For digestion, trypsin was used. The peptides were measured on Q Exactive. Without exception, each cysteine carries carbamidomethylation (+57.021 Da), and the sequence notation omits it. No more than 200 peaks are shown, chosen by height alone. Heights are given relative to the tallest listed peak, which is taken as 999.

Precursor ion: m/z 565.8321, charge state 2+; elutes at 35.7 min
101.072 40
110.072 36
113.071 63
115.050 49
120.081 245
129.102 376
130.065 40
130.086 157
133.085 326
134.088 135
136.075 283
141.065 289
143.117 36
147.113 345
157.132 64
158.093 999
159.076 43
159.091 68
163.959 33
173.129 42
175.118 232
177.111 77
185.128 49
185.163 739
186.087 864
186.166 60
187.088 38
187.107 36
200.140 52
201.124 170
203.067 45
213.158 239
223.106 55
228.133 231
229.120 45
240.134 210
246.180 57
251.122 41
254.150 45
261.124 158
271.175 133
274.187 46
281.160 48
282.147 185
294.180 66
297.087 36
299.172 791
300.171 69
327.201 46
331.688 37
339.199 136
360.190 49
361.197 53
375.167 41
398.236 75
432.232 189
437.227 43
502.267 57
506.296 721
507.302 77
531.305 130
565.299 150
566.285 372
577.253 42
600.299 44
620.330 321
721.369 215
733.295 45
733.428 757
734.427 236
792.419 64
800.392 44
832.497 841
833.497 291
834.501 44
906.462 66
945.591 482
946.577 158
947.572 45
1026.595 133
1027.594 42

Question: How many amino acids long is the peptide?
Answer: It contains 10 residues.

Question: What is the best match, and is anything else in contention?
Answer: NALVLNPYVK - 99%

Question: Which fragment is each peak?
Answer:
158.093 a_2
186.087 b_2
832.497 y_7
299.172 b_3
733.428 y_6
185.163 internal-LV-CO
506.296 y_4
945.591 y_8
129.102 y_1-H2O
147.113 y_1
620.330 y_5
833.497 y_7 isotope
136.075 immonium Y
213.158 internal-LV
734.427 y_6 isotope
228.133 internal-LN
282.147 b_3-NH3
261.124 internal-PY
130.086 y_1-NH3
271.175 a_3
507.302 y_4 isotope
398.236 b_4
157.132 internal-AL-CO
186.166 internal-LV-CO isotope
246.180 y_2
200.140 internal-LN-CO
185.128 internal-AL
360.190 internal-PYV
281.160 b_3-H2O
327.201 internal-VLN
834.501 y_7 2nd isotope
375.167 internal-NPY
187.088 b_2 isotope

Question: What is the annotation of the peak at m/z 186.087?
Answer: The m/z 186.087 peak is b_2, meaning the first 2 residues (NA), charge 1+.

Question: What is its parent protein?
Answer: Putative adenine deaminase YerA (yerA, O34909), residues 32 to 41.

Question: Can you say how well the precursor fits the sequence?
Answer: Calculated m/z 565.8320 implies an error of +0.1 ppm.